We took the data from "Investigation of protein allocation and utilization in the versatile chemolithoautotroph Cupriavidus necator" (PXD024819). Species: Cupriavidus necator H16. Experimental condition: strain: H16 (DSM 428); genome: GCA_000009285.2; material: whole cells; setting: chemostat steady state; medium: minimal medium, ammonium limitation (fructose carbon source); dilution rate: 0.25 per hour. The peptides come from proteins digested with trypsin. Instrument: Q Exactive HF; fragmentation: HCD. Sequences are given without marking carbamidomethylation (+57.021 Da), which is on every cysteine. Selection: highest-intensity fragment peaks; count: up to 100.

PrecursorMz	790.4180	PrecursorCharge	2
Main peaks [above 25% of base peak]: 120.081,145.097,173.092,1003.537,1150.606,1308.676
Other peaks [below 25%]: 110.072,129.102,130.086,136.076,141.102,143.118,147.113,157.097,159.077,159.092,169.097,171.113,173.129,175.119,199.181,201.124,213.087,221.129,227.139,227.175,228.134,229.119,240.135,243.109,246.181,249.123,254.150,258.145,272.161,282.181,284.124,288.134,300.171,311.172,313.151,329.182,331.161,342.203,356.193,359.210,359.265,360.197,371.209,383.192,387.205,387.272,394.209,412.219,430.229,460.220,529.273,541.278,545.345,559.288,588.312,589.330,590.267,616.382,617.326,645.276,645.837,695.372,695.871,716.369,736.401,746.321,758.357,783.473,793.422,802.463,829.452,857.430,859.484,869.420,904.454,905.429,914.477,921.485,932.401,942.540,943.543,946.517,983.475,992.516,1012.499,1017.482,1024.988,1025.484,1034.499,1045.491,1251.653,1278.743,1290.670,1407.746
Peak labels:
y1+ +K	147.113
y2+ +V	246.181
y3+ +L	359.265
y4+ +W	545.345
y5+ +A	616.382
y6+ +W	802.463
y7+ +G	859.484
y8+ +S	946.517
y9+ +G	1003.537
y10+ +F	1150.606
y11+ +T	1251.653
y12+ +G	1308.676
y13+ +V	1407.746
b2+ +TA	173.092
b3+ +V	272.161
b4+ +G	329.182
b5+ +T	430.229
y1-H2O+	129.102
y1-NH3+	130.086
y11-H2O++	617.326
y12-H2O+	1290.670
y12-H2O++	645.837
y13-H2O++	695.372
b3-H2O+	254.150
b4-H2O+	311.172
b5-H2O+	412.219
b6-H2O+	559.288
b11-H2O+	1017.482
a2+	145.097
int. AV-CO	143.118
int. VG	157.097
int. GT	159.077
int. AV	171.113
int. TF-CO	221.129
int. AVG	228.134
int. VGT-H2O	240.135
int. TF	249.123
int. VGT	258.145
int. WL	300.171
int. AWL	371.209
Imm-F	120.081
Imm-W	159.092
y13-H2O++ isotope	695.871
Proposed peptide: TAVGTFGSGWAWLVK
P(correct): 99%
Chemical formula: C76H110N18O19; Theoretical neutral mass: 1578.8195 Da; Intensity explained: 62%; Bond coverage: 13 of 14; Observed mass: 1578.821 Da; Residues the ladder does not order: T1-A2